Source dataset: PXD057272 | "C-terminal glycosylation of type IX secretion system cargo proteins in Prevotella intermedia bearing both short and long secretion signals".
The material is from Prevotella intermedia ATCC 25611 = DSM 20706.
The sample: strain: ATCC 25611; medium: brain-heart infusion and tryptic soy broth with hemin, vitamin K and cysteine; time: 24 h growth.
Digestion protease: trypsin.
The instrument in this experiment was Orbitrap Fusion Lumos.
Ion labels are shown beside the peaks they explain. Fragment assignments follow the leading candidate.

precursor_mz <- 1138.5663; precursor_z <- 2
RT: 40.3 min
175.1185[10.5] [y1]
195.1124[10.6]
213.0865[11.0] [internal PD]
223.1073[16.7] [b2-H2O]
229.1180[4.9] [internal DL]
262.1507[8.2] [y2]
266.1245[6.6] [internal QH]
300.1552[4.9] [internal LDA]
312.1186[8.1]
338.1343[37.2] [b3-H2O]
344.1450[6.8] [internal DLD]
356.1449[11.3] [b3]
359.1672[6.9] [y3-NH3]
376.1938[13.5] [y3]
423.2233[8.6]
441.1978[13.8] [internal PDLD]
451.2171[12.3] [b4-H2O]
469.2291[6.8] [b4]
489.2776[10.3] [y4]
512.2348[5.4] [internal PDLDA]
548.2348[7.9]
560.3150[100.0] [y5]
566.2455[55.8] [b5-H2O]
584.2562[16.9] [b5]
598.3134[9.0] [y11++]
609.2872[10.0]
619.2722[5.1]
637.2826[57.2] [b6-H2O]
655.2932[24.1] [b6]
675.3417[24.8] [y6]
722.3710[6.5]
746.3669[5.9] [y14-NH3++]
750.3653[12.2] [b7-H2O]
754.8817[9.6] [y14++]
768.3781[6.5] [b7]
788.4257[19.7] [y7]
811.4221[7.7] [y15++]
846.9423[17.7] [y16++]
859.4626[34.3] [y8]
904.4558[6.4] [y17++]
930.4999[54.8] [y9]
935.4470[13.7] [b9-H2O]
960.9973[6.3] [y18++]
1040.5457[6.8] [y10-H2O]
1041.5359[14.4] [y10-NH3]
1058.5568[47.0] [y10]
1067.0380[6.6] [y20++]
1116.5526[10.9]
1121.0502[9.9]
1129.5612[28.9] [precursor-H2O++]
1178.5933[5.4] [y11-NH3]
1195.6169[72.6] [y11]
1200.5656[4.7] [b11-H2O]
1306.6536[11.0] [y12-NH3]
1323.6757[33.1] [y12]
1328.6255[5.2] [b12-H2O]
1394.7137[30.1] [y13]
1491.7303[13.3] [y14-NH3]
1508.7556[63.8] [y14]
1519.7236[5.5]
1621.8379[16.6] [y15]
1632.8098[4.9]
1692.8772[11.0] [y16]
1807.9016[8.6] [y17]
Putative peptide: [+42.0106]-TPDLDAINAQHQAALDALNSR
Posterior probability: 75%
Neutral mass: 2275.118 Da